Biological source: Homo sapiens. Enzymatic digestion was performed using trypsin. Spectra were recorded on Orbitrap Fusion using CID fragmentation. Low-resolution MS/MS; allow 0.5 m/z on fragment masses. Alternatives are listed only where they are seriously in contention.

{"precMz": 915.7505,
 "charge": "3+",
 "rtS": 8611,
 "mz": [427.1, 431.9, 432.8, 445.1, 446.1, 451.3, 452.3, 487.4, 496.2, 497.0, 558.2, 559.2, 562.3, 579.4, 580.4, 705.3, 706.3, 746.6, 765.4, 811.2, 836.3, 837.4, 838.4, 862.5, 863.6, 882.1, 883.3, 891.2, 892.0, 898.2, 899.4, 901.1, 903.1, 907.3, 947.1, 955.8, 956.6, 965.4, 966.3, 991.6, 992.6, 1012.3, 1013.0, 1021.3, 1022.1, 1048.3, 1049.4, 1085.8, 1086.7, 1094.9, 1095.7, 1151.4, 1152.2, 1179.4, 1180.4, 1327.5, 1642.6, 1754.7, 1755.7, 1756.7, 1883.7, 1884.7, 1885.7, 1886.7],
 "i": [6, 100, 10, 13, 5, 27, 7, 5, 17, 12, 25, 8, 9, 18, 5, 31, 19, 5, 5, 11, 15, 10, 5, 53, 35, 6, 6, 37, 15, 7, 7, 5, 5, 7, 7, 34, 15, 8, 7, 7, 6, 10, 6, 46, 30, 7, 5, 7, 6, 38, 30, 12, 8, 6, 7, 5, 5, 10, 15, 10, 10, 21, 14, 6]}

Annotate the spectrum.
y1+ +K(tmtpro) (451.3), y2+ +Q (579.4), y3+ +W (765.4), y4+ +P (862.5), y4++ (431.9), y5+ +E (991.6), y5++ (496.2), y9++ (746.6), y10++ +E (811.2), y11++ +C(cam) (891.2), y12++ +E (955.8), y13++ +M (1021.3), y14++ +F (1094.9), y15++ +L (1151.4), b4+ (445.1), b5+ +L (558.2), b6+ +F (705.3), b7+ +M (836.3), b8+ +E (965.4), b14+ (1754.7), b15+ +E (1883.7), y2-NH3+ (562.3), b4-H2O+ (427.1), y13-H2O++ or y13-NH3++ (1012.3), b4+ M+1 (446.1), y1+ M+1 (452.3), b5+ M+1 (559.2), y2+ M+1 (580.4), b7+ M+1 (837.4), y4+ M+1 (863.6)

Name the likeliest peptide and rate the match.
- (ac)-ADTDLFMEC(cam)EEEELEPWQK(tmtpro) 99%